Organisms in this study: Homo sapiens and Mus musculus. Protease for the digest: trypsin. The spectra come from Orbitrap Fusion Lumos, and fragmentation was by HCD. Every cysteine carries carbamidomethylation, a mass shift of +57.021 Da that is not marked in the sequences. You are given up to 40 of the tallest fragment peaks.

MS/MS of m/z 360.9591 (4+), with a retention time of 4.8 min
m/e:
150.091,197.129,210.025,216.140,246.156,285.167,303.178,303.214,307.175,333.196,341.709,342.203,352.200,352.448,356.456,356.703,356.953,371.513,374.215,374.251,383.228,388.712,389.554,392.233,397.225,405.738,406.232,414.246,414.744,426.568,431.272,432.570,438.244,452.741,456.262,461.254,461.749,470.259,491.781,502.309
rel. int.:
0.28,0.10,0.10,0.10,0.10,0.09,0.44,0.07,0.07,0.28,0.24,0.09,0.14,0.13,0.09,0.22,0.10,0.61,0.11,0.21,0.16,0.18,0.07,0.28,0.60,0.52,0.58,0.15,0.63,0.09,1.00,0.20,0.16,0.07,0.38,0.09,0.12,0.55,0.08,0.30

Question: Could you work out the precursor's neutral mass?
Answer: 1439.807 Da, i.e. (m/z − 1.00728) × 4.

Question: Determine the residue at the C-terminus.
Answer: K, lysine.

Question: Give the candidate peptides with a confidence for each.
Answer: ELRRQQQAGARK, confident

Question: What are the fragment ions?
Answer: y4(2+) 216.140, RQ internal 285.167, y2 303.214, y6-NH3(2+) 307.175, b5-H2O(2+) 333.196, b5(2+) 342.203, p-H2O(4+) 356.456, p-NH3(4+) 356.703, p-NH3(4+) iso1 356.953, y3 374.251, b6-H2O(2+) 397.225, b6(2+) 406.232, y4-NH3 414.246, y4 431.272, b7-H2O(2+) 461.254, b7-NH3(2+) 461.749, b7(2+) 470.259, y5 502.309